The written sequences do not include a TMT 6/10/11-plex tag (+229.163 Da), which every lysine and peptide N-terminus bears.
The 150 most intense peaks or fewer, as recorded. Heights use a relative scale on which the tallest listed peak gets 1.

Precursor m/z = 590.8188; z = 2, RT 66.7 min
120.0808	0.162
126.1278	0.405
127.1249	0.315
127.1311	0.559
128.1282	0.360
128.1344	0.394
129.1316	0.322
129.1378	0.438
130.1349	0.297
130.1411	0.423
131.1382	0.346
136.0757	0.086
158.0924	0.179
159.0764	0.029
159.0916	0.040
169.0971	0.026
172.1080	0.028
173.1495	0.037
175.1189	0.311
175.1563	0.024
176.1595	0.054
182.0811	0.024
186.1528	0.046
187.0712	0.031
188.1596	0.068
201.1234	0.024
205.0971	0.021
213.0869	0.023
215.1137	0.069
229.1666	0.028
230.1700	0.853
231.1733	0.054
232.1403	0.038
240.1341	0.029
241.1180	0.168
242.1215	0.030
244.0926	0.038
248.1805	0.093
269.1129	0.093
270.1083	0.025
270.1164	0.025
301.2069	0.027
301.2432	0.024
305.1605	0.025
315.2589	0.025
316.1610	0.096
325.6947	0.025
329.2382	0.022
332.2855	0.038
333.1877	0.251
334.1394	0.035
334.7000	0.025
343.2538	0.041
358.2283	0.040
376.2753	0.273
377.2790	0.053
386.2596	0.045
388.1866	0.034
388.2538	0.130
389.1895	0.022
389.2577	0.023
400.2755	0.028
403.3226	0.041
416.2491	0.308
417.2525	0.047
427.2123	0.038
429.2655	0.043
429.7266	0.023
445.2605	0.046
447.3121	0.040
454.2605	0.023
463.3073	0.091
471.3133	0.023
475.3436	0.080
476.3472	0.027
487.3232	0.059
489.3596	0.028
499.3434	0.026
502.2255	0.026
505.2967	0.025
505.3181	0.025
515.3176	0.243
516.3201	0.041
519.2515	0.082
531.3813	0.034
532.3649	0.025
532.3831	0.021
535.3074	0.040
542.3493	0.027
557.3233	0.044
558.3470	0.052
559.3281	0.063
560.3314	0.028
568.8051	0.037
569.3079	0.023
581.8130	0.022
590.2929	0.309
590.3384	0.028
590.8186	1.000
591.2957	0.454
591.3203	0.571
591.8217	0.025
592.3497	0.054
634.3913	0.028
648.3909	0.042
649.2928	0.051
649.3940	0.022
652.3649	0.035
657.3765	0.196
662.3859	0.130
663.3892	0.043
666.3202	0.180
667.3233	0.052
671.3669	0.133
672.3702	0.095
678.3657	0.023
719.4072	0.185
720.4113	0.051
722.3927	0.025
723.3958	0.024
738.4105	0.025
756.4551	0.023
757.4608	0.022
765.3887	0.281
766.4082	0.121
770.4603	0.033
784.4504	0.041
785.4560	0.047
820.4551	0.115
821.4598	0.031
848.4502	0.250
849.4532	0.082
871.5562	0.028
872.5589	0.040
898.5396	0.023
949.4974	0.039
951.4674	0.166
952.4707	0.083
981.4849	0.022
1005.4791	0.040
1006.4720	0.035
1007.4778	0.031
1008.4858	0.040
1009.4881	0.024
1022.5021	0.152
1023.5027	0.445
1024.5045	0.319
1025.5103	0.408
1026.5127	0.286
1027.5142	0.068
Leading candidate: WVFGETGR, probability 99%
Modified residues: only the fixed ones | Theoretical neutral mass: 1179.6239 Da | Intensity explained: 60%
Interpreted peaks:
Imm-F	120.0808
tag reporter	126.1278
tag reporter	127.1249
tag reporter	127.1311
tag reporter	128.1282
tag reporter	128.1344
tag reporter	129.1316
tag reporter	129.1378
tag reporter	130.1349
tag reporter	130.1411
tag reporter	131.1382
y1-NH3	158.0924
Imm-W	159.0916
y1	175.1189
y2-NH3	215.1137
whole tag	230.1700
whole tag isotope	231.1733
y2	232.1403
y3-NH3	316.1610
y3	333.1877
int(FGE)	334.1394
a1	388.2538
a1 isotope	389.2577
b1	416.2491
b1 isotope	417.2525
a2	487.3232
y5-NH3	502.2255
b2	515.3176
b2 isotope	516.3201
y5	519.2515
precursor-H2O^2	581.8130
precursor^2	590.8186
precursor^2 isotope	591.3203
precursor^2 2nd isotope	591.8217
a3	634.3913
y6-NH3	649.2928
b3	662.3859
b3 isotope	663.3892
y6	666.3202
y6 isotope	667.3233
b4	719.4072
b4 isotope	720.4113
y7	765.3887
a5	820.4551
a5 isotope	821.4598
b5	848.4502
b5 isotope	849.4532
b6	949.4974

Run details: Sample organism: Drosophila melanogaster. Conditions of this sample: run type: fraction series; strain: w1118; material: thorax (skeletal muscle), male; mixed conditions: age 1 week and 8 weeks; fraction: 8. Protease for the digest: trypsin. These are HCD spectra acquired on Orbitrap Fusion.